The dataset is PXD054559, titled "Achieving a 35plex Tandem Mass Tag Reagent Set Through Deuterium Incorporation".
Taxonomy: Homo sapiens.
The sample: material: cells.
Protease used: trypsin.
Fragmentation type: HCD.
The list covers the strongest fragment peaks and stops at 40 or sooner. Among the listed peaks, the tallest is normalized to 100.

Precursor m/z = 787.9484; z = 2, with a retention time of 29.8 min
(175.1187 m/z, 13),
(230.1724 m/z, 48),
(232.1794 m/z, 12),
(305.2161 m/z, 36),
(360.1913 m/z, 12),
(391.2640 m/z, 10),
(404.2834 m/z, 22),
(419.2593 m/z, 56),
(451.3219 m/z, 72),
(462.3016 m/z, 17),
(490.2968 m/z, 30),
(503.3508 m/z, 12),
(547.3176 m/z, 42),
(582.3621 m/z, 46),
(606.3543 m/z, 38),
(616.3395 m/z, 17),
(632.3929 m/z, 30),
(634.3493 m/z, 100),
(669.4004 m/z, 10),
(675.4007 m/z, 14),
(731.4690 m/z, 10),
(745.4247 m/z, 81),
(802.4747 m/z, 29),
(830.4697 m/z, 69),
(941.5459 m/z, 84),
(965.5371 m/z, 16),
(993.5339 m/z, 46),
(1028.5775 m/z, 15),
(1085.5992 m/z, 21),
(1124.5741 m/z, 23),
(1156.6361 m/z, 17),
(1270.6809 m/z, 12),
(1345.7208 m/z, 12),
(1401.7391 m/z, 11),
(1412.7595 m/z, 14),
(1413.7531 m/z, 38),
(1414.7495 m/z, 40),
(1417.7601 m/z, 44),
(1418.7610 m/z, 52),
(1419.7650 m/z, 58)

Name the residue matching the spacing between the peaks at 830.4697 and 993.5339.
The distance between the peaks is 163.0642, which fits the residue mass of tyrosine (Y), 163.0633.

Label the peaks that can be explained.
mz,ion
305.22,cleaved tag
360.19,int PVY
391.26,a1
419.26,b1
451.32,y1
462.30,a2
490.30,b2
547.32,b3
582.36,y2
606.35,a4
616.34,b4-18
634.35,b4
745.42,y3
802.47,a6
830.47,b6
941.55,y5
965.54,a7
993.53,b7
1028.58,y6
1085.60,y7
1124.57,b8
1156.64,y8

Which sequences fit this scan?
  [+304.2071]-NAGSPVYMK[+304.2071], very strong, 99%